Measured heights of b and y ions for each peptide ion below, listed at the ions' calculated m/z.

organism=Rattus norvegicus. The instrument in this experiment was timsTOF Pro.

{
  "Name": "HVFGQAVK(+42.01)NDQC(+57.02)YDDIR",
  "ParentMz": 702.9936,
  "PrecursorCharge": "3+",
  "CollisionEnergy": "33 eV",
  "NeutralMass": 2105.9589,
  "peak_list": {"739.39": [999, "b7"],"841.35": [850, "y6"],"640.32": [697, "b6"],"681.32": [524, "y5"],"599.74": [519, "y9 2+"],"569.79": [471, "b10 2+"],"455.25": [435, "b8 2+"],"320.66": [427, "b6 2+"],"569.28": [427, "b5"],"1198.48": [362, "y9"],"684.80": [354, "y10 2+"],"909.49": [346, "b8"],"518.26": [338, "y4"],"969.41": [338, "y7"],"384.20": [330, "b3"],"421.18": [322, "y6 2+"],"485.21": [310, "y7 2+"],"633.81": [294, "b11 2+"],"1368.58": [282, "y10"],"1084.44": [270, "y8"],"769.85": [262, "y12 2+"],"288.20": [258, "y2"],"910.39": [254, "b15 2+"],"1138.56": [230, "b10"],"734.33": [222, "y11 2+"],"441.22": [214, "b4"],"1266.62": [210, "b11"],"403.23": [169, "y3"],"1023.54": [165, "b9"],"512.27": [85, "b9 2+"],"713.83": [48, "b12 2+"]}
}

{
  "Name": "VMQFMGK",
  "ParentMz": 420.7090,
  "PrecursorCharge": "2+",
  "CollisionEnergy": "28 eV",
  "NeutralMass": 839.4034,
  "peak_list": {"335.17": [999, "y3"],"359.17": [352, "b3"],"204.13": [334, "y2"],"610.30": [317, "y5"],"741.34": [250, "y6"],"482.24": [196, "y4"],"231.12": [161, "b2"]}
}

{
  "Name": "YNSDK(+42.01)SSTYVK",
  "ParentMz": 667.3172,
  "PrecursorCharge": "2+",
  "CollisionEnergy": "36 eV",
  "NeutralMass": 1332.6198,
  "peak_list": {"684.36": [999, "y6"],"854.46": [818, "y7"],"1056.52": [623, "y9"],"365.15": [535, "b3"],"597.32": [513, "y5"],"409.24": [486, "y3"],"969.49": [469, "y8"],"510.29": [455, "y4"],"925.39": [451, "b8"],"278.11": [385, "b2"],"737.31": [380, "b6"],"480.17": [296, "b4"],"246.18": [252, "y2"],"1187.52": [234, "b10"],"1088.45": [212, "b9"],"1170.56": [44, "y10"],"650.28": [40, "b5"]}
}

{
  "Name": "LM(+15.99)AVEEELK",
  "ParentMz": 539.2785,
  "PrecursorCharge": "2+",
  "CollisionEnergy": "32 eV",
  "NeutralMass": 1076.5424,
  "peak_list": {"964.47": [999, "y8"],"746.39": [653, "y6"],"647.32": [565, "y5"],"518.28": [350, "y4"],"431.23": [337, "b4"],"389.24": [324, "y3"],"689.32": [263, "b6"],"332.16": [193, "b3"],"818.36": [171, "b7"],"560.27": [44, "b5"]}
}

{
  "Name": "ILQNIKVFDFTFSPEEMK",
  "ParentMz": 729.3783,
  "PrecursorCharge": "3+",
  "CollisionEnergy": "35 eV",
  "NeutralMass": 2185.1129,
  "peak_list": {"720.32": [999, "y6"],"469.28": [613, "b4"],"360.67": [560, "y6 2+"],"484.72": [553, "y8 2+"],"660.37": [553, "b11 2+"],"633.29": [530, "y5"],"867.39": [515, "y7"],"968.44": [447, "y8"],"582.36": [439, "b5"],"1115.51": [431, "y9"],"1071.62": [424, "b9"],"536.31": [386, "b9 2+"],"802.89": [379, "y13 2+"],"1319.74": [371, "b11"],"1218.69": [325, "b10"],"1476.67": [325, "y12"]}
}

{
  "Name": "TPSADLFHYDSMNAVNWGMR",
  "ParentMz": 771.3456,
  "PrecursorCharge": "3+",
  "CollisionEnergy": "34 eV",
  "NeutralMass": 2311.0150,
  "peak_list": {"947.45": [999, "y8"],"762.37": [945, "y6"],"775.83": [763, "b14 2+"],"617.77": [698, "b11 2+"],"663.30": [655, "y5"],"882.39": [559, "b16 2+"],"1234.54": [494, "b11"],"833.41": [226, "y7"],"920.92": [215, "y15 2+"]}
}

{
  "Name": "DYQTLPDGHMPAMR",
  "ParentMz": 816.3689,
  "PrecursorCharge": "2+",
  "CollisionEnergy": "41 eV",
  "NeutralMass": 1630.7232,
  "peak_list": {"1011.45": [999, "y9"],"407.16": [590, "b3"],"508.20": [513, "b4"],"742.35": [507, "y6"],"914.40": [471, "y8"],"474.25": [368, "y4"],"605.29": [357, "y5"],"718.34": [357, "b6"],"799.37": [300, "y7"],"1124.53": [295, "y10"],"1158.49": [290, "b10"],"890.39": [280, "b8"],"621.29": [264, "b5"],"1225.58": [202, "y11"]}
}

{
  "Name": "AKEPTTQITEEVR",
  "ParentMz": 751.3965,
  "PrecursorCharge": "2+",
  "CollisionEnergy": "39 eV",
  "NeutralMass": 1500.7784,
  "peak_list": {"1173.61": [999, "y10"],"633.32": [976, "y5"],"527.28": [846, "b5"],"874.46": [764, "y7"],"746.40": [646, "y6"],"329.18": [599, "b3"],"532.27": [599, "y4"],"628.33": [576, "b6"],"1076.56": [576, "y9"],"274.19": [552, "y2"],"1302.65": [540, "y11"],"756.39": [341, "b7"],"975.51": [235, "y8"]}
}

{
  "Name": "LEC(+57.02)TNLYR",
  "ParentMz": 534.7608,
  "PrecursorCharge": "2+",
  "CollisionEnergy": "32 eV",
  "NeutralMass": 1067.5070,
  "peak_list": {"826.39": [999, "y6"],"666.36": [612, "y5"],"565.31": [591, "y4"],"618.26": [564, "b5"],"338.18": [462, "y2"],"731.34": [245, "b6"],"955.43": [231, "y7"]}
}